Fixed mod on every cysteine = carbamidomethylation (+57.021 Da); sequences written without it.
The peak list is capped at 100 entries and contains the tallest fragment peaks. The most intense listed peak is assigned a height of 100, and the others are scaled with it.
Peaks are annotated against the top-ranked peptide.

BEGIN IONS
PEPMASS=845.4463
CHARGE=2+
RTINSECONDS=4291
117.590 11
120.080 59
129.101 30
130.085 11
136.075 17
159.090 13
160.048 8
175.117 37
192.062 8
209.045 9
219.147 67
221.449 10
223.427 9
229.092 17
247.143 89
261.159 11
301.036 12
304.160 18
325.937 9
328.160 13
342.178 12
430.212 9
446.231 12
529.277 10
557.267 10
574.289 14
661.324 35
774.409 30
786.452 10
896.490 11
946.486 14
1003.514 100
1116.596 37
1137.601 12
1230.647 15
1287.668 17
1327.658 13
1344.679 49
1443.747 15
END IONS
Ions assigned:
- 175.117: y1
- 304.160: y2
- 446.231: y4
- 661.324: y6
- 774.409: y7
- 946.486: y9
- 1003.514: y10
- 1230.647: y12
- 1287.668: y13
- 1344.679: y14
- 1443.747: y15
- 247.143: b2
- 574.289: b6
- 1116.596: b12
- 1327.658: y14-17
- 557.267: b6-17
- 219.147: a2
- 229.092: internal GGN
- 328.160: internal VGGN
- 342.178: internal GGNL
- 120.080: immonium F
Possible peptides:
* VFVGGNLGTALSQAAER, 99%
Mods: none | Calculated mass: 1688.8846 Da | Precursor mass error: -3.9 ppm | Share of listed intensity explained: 76% | Bond coverage: 13 of 16 | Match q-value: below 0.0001 | From protein: UDP-N-acetylmuramoylalanine--D-glutamate ligase (murD, A0A0K2G7V7) | Residues: 143-159 | Precursor neutral mass: 1688.878 Da

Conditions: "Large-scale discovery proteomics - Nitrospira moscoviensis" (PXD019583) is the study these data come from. organism=Nitrospira moscoviensis. Recorded for this sample: run type: fraction series; strain: M-1; genome: NZ_CP011801.1; material: cells; medium: NOB mineral salts medium with nitrite; setting: membrane bioreactor, steady state; extract: soluble protein fraction, high pH reversed-phase fractionated; fraction: high pH fraction 6. Peptides were generated by digestion with trypsin. Mass spectrometer used: Q Exactive.